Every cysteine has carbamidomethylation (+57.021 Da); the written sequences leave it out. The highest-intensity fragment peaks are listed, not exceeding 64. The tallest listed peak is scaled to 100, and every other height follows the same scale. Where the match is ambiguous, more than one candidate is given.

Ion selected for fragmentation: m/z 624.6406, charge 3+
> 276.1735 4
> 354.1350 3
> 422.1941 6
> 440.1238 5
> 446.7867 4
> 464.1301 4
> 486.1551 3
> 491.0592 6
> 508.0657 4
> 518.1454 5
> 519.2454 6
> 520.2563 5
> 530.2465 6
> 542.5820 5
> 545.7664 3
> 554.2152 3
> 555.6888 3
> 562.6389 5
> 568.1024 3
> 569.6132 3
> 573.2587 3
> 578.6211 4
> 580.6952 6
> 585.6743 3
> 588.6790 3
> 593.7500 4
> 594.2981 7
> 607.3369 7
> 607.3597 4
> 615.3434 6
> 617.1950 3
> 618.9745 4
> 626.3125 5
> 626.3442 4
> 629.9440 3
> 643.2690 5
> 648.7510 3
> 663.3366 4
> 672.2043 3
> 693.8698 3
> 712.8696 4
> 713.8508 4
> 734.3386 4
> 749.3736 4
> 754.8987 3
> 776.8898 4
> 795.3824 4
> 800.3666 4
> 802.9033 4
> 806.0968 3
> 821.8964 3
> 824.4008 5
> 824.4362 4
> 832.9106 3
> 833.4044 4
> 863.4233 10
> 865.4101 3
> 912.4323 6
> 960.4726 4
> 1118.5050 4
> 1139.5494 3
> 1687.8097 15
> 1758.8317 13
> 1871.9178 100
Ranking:
* LAEDRTPEHSEAELFK, probability 90%
PTMs: none | Theoretical neutral mass: 1870.9061 Da | Mass error: -3.3 ppm | Share of listed intensity explained: 45% | Bonds covered: 6 of 15 | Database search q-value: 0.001 | Organism: Caulobacter vibrioides | Observed mass: 1870.900 Da
Annotated peaks:
607.3369 → y(5)
960.4726 → y(8)
520.2563 → y(13)+++
1687.8097 → y(14)
1758.8317 → y(15)
912.4323 → b(8)
863.4233 → b(15)++
713.8508 → y(12)-NH3++
1118.5050 → b(10)-H2O
618.9745 → prec-NH3+++
1871.9178 → prec

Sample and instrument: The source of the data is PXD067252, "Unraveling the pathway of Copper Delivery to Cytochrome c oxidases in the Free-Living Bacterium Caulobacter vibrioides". Taxon: Caulobacter vibrioides NA1000. The sample: strain: NA1000; material: whole cells. Peptides were produced with trypsin as the protease. Mass spectrometer: timsTOF Pro.